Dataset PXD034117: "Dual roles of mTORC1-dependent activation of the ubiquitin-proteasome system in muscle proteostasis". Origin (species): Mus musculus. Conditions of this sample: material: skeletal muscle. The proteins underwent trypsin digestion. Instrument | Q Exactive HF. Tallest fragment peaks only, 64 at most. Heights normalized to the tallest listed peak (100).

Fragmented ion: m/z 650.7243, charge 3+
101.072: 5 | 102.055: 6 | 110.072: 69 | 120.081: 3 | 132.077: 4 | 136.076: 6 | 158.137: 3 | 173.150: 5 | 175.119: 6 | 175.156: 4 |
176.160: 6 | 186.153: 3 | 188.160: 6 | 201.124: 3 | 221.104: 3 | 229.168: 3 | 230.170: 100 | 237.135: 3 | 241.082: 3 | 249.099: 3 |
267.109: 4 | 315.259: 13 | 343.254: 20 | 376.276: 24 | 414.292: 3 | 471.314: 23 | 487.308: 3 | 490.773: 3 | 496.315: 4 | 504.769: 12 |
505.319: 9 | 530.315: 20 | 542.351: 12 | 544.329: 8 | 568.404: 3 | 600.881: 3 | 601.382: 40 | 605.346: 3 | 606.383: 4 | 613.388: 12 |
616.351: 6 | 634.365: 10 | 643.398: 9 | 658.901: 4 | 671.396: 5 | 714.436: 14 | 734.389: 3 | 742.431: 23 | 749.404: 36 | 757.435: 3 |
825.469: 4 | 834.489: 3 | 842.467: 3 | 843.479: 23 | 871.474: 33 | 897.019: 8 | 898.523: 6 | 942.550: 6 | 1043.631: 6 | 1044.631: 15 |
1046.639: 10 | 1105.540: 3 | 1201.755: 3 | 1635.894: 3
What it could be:
1. (+229.16)-IQYDPIK(+229.16)EEK(+229.16)	near certain, 99%
Molecular formula: C81[13C]12H151N16[15N]3O25
Monoisotopic mass: 1949.1442 Da
Bond coverage: 7 of 9
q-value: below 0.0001
Order not fixed by the main ion series: Y3-D4, P5-I6
Fragment annotation: y1 (376.276) | y2 (505.319) | y4 2+ (496.315) | y6 (1201.755) | y6 2+ (601.382) | b1 (343.254) | b2 (471.314) | b4 (749.404) | b7 2+ (658.901) | y2-H2O (487.308) | y3-H2O (616.351) | a1 (315.259) | a3 (606.383) | internal PIK(+229.16) (568.404) | Q immonium (101.072) | E immonium (102.055) | Y immonium (136.076) | whole tag (230.170)